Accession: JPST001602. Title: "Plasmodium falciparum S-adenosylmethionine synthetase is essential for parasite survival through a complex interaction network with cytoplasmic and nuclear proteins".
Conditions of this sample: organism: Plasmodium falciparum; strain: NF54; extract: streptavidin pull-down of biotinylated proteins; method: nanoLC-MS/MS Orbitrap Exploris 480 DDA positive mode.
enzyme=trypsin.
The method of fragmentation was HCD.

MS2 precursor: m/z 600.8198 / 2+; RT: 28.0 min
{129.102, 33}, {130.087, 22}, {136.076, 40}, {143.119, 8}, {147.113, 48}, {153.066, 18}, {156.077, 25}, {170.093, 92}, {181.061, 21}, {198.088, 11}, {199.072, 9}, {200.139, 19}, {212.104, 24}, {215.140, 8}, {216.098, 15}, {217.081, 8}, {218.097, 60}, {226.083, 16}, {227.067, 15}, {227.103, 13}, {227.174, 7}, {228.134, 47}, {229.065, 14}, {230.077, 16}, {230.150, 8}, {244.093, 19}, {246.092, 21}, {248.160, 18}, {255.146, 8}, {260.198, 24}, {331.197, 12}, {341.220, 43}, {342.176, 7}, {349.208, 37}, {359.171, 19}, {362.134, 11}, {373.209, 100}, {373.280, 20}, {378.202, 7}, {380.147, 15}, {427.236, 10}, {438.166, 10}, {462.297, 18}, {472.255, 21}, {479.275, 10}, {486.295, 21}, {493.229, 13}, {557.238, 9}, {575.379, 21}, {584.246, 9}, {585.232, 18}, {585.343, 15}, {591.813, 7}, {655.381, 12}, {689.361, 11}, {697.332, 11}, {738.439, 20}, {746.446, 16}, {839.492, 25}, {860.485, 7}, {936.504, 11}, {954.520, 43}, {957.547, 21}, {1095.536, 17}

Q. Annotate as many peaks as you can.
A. y1 = 147.113; y3 = 373.209; y4 = 486.295; y6 = 746.446; y7 = 860.485; y8 = 957.547; y8^2 = 479.275; b2 = 244.093; y1-H2O = 129.102; y1-NH3 = 130.087; b2-H2O = 226.083; b2-NH3 = 227.067; b4-NH3 = 438.166; b5-H2O = 584.246; b5-NH3 = 585.232; b6-H2O = 697.332; a2 = 216.098; precursor-H2O^2 = 591.813; int. PNF = 359.171; int. PNFI = 472.255; int. PNFII = 585.343

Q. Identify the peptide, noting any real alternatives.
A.
* QDPNFIIPEK, 99%
Likely interfering peptide: NMDTYLLTTK, 2+, precursor 600.31. Ions: b2 = 246.092; y2 = 248.160; y3 = 349.208; y4 = 462.297; y5 = 575.379; y6 = 738.439; y7 = 839.492; y8 = 954.520